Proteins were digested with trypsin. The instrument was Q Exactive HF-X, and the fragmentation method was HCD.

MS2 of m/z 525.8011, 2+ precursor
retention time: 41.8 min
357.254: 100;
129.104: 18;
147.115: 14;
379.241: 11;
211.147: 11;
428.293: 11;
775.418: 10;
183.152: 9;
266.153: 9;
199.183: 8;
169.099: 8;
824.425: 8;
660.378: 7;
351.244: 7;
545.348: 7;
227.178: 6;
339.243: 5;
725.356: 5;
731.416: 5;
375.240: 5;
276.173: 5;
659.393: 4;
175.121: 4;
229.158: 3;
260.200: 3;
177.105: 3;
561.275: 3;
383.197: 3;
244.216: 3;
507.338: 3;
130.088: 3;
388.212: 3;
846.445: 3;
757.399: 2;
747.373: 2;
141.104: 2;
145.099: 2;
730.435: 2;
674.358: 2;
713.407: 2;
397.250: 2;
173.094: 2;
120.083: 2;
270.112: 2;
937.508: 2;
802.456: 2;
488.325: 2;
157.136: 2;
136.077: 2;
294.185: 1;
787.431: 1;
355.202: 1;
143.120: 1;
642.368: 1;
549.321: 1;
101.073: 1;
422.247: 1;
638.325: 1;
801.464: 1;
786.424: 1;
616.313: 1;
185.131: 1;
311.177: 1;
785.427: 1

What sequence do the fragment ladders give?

The precursor m/z of 525.8011 at charge 2+ translates to a neutral mass of 1049.588 Da.

y series, C-terminal residue first, counted from water plus a proton (19.018):
y1 147.115: +128.097 = K
y2 294.185: +147.070 = F
y(n) 422.247: +128.062 = a gap that fits Q, or A + G (order open)
y(n) 638.325: +216.078 = a gap that fits D + T, or E + S (order open)
y(n) 725.356: +87.031 = S
y(n) 824.425: +99.069 = V
y(n) 937.508: +113.083 = L/I
From the end of the y ladder to the whole peptide (MH+): 113.09 = L/I

These singly charged ions give only part of the sequence: LLVS{216.078}{128.062}FK. Any L could be I.

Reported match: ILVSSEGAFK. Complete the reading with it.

- SE: calculated 216.075, observed 216.078
- GA: calculated 128.059, observed 128.062
The peptide's calculated mass is 1049.576 Da.

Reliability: 0.99
Peak assignments:
* 120.083 = Imm-F
* 129.104 = y(1)-18
* 130.088 = y(1)-17
* 147.115 = y(1)
* 199.183 = a(2)
* 227.178 = b(2)
* 276.173 = y(2)-18
* 294.185 = y(2)
* 422.247 = y(4)
* 638.325 = y(6)
* 725.356 = y(7)
* 824.425 = y(8)
* 937.508 = y(9)